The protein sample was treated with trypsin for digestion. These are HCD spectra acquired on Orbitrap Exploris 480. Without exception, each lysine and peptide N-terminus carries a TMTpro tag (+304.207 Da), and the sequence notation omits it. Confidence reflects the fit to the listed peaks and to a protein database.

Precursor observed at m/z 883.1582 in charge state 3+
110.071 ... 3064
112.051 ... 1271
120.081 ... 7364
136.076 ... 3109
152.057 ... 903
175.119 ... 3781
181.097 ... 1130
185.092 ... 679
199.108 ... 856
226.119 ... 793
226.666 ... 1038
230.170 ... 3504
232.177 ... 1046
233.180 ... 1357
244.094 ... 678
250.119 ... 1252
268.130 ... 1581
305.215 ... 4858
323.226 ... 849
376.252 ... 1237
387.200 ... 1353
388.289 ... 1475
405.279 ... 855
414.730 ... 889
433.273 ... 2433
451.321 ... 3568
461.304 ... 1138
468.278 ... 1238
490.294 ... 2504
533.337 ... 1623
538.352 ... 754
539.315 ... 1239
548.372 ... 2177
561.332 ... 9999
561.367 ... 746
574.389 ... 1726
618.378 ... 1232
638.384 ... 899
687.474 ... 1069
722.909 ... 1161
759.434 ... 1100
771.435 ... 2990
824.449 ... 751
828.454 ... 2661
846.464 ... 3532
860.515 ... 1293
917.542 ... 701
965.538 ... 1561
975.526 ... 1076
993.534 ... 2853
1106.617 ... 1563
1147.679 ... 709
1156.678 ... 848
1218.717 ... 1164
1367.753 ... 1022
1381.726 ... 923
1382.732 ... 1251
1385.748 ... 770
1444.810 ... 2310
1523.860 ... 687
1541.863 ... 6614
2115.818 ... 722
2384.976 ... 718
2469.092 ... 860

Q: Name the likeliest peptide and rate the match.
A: QGAPTSFLPPEASQLKPDR, probability 99%

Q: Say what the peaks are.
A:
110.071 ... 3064 [unassigned]
112.051 ... 1271 [unassigned]
120.081 ... 7364 [imm(F)]
136.076 ... 3109 [unassigned]
152.057 ... 903 [unassigned]
175.119 ... 3781 [y1]
181.097 ... 1130 [int PT-H2O]
185.092 ... 679 [unassigned]
199.108 ... 856 [int PT]
226.119 ... 793 [int GAP]
226.666 ... 1038 [unassigned]
230.170 ... 3504 [unassigned]
232.177 ... 1046 [unassigned]
233.180 ... 1357 [unassigned]
244.094 ... 678 [unassigned]
250.119 ... 1252 [unassigned]
268.130 ... 1581 [unassigned]
305.215 ... 4858 [tag ion]
323.226 ... 849 [unassigned]
376.252 ... 1237 [unassigned]
387.200 ... 1353 [y3]
388.289 ... 1475 [unassigned]
405.279 ... 855 [a1]
414.730 ... 889 [unassigned]
433.273 ... 2433 [b1]
451.321 ... 3568 [unassigned]
461.304 ... 1138 [unassigned]
468.278 ... 1238 [unassigned]
490.294 ... 2504 [b2]
533.337 ... 1623 [a3]
538.352 ... 754 [unassigned]
539.315 ... 1239 [unassigned]
548.372 ... 2177 [unassigned]
561.332 ... 9999 [b3]
561.367 ... 746 [unassigned]
574.389 ... 1726 [unassigned]
618.378 ... 1232 [unassigned]
638.384 ... 899 [unassigned]
687.474 ... 1069 [unassigned]
722.909 ... 1161 [y10++]
759.434 ... 1100 [b5]
771.435 ... 2990 [y11++]
824.449 ... 751 [unassigned]
828.454 ... 2661 [b6-H2O]
846.464 ... 3532 [b6]
860.515 ... 1293 [unassigned]
917.542 ... 701 [unassigned]
965.538 ... 1561 [a7]
975.526 ... 1076 [b7-H2O]
993.534 ... 2853 [b7]
1106.617 ... 1563 [b8]
1147.679 ... 709 [y7]
1156.678 ... 848 [unassigned]
1218.717 ... 1164 [y8]
1367.753 ... 1022 [unassigned]
1381.726 ... 923 [unassigned]
1382.732 ... 1251 [unassigned]
1385.748 ... 770 [unassigned]
1444.810 ... 2310 [y10]
1523.860 ... 687 [y11-H2O]
1541.863 ... 6614 [y11]
2115.818 ... 722 [unassigned]
2384.976 ... 718 [unassigned]
2469.092 ... 860 [unassigned]

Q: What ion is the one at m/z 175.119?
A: The ion observed at m/z 175.119 is y1. It represents the last residue (R), charge 1+.

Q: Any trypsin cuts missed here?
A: None.

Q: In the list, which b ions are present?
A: b1, b2, b3, b5, b6, b7 and b8.